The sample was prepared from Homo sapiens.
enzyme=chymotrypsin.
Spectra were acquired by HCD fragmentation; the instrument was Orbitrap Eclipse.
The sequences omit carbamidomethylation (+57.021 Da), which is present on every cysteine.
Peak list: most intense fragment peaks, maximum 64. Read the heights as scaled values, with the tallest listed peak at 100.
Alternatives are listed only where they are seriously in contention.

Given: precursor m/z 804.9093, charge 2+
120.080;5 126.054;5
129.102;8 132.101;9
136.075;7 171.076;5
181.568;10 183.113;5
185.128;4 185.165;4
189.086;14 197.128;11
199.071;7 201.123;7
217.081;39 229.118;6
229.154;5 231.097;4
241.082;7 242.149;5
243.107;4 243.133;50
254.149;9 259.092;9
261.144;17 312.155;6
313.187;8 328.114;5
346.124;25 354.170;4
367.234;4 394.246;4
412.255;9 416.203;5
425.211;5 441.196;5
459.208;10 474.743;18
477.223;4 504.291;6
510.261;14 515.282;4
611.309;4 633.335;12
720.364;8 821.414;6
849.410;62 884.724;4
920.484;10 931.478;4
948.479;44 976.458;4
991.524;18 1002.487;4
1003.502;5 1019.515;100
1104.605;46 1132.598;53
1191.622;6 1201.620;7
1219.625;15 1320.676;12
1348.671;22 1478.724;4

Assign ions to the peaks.
132.101 [y1], 136.075 [imm. Y], 183.113 [int. IS-H2O], 185.128 [int. AI], 189.086 [int. ES-CO], 199.071 [int. ES-H2O], 201.123 [int. IS], 217.081 [int. ES], 229.118 [int. EV], 231.097 [int. EE-CO], 241.082 [int. EE-H2O], 243.133 [y2-H2O], 259.092 [int. EE], 261.144 [y2], 328.114 [int. ESE-H2O], 346.124 [int. ESE], 416.203 [b7-H2O²⁺], 425.211 [b7²⁺], 459.208 [y4-H2O], 474.743 [b8²⁺], 477.223 [y4], 504.291 [b4], 510.261 [b9²⁺], 633.335 [b5], 720.364 [b6], 821.414 [a7], 849.410 [b7], 920.484 [a8], 948.479 [b8], 991.524 [a9], 1002.487 [b9-NH3], 1019.515 [b9], 1104.605 [a10], 1132.598 [b10], 1201.620 [b11-H2O], 1219.625 [b11], 1320.676 [a12], 1348.671 [b12]

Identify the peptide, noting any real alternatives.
{"RAYLESEVAISEEL": "99%"}

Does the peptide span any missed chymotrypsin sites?
2, namely after Y3 and L4.

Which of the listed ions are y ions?
y1, y2 and y4.

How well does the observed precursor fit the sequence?
The m/z calculates to 804.9094, so the error is -0.1 ppm.